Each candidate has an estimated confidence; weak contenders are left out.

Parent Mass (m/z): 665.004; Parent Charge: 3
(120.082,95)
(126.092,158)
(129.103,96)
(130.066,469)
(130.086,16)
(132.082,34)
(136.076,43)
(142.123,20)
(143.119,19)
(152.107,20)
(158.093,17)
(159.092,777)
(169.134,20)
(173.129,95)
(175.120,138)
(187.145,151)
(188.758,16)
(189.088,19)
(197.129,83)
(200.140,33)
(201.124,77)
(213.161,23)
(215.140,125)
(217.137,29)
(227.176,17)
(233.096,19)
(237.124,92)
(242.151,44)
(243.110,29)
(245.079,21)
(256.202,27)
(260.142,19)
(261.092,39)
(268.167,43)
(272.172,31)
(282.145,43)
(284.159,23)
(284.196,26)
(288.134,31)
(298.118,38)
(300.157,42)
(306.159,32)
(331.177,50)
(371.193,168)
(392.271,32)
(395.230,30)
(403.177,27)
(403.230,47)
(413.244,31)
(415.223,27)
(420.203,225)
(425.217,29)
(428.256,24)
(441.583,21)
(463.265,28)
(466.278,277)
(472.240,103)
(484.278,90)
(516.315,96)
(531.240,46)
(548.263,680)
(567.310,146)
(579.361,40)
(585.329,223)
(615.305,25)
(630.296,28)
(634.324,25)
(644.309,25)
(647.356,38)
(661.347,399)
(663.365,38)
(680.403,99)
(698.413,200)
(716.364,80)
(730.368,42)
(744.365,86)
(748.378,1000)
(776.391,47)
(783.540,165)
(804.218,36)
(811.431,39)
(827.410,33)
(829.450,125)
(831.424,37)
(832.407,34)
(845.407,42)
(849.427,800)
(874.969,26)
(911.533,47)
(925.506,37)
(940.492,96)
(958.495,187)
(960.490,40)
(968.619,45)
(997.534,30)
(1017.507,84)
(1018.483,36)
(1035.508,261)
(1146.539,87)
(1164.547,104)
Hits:
#1 LTAEK[+42.0106]LMEWTSLQNMR	secure
Mods: acetylation on K5
Chemical formula: C86H141N23O27S2
Calculated monoisotopic mass: 1991.9809 Da
Share of listed intensity explained: 73%
Cleavages seen: 13 of 15
Precursor neutral mass: 1991.990 Da
Labelled peaks:
175.12	y1
306.16	y2
420.20	y3
548.26	y4
661.35	y5
331.18	y5²⁺
748.38	y6
849.43	y7
425.22	y7²⁺
1035.51	y8
1164.55	y9
215.14	b2
415.22	b4
585.33	b5
698.41	b6
829.45	b7
958.50	b8
158.09	y1-NH3
403.18	y3-NH3
531.24	y4-NH3
730.37	y6-H2O
831.42	y7-H2O
832.41	y7-NH3
1018.48	y8-NH3
1146.54	y9-H2O
845.41	y13-H2O²⁺
197.13	b2-H2O
268.17	b3-H2O
567.31	b5-H2O
284.16	b5-H2O²⁺
680.40	b6-H2O
940.49	b8-H2O
187.15	a2
173.13	SL-CO internal
189.09	TS internal
201.12	SL internal
233.10	ME-CO internal
242.15	LQ internal
243.11	QN internal
256.20	K[+42.0106]L-CO internal
260.14	WT-CO internal
261.09	ME internal
282.15	EK[+42.0106]-H2O internal
284.20	K[+42.0106]L internal
288.13	WT internal
300.16	EK[+42.0106] internal
371.19	AEK[+42.0106] internal
472.24	TAEK[+42.0106] internal
484.28	AEK[+42.0106]L internal
126.09	imm(K(ac)-NH3)
143.12	imm(K(ac))
159.09	imm(W)

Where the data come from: The biological source of the sample is Homo sapiens. Enzyme: trypsin. The fragments were produced by HCD.